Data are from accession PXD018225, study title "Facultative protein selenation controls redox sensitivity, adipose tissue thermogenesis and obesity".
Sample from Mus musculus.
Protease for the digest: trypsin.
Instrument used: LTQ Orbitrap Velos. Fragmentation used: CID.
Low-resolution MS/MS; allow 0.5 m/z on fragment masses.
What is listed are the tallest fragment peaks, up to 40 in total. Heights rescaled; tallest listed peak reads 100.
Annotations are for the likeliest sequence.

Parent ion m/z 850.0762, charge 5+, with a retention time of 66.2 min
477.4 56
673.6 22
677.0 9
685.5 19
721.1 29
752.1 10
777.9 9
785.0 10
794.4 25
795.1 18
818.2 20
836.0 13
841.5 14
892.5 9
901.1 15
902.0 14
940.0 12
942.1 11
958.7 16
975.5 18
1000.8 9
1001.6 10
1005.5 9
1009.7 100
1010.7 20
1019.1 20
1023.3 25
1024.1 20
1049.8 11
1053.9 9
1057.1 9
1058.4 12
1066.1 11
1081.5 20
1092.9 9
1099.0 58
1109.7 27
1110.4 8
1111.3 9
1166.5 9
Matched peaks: 477.4 -> b5²⁺, 685.5 -> b9²⁺, 721.1 -> b10²⁺, 794.4 -> b11²⁺, 958.7 -> b14²⁺, 1009.7 -> y13²⁺, 1049.8 -> b16-H2O²⁺, 1099.0 -> y25³⁺, 1109.7 -> y15²⁺, 1166.5 -> y16²⁺
Rank 1: [+229.1629]-GK[+229.1629]PPDVSTEAFLTNLSIPSK[+229.1629]QEESVENK[+229.1629]ER (very likely)
Mods: a TMT 6/10/11-plex tag on the N-terminus, a TMT 6/10/11-plex tag on K2, a TMT 6/10/11-plex tag on K20 and a TMT 6/10/11-plex tag on K28
Formula: C175[13C]16H313N43[15N]4O60
Theoretical neutral mass: 4245.3304 Da
Cleavages seen: 7 of 29
Precursor neutral mass: 4245.345 Da
Order taken from the database: G1-D5, V6-E9, L12-N14, S16-I17, P18-R30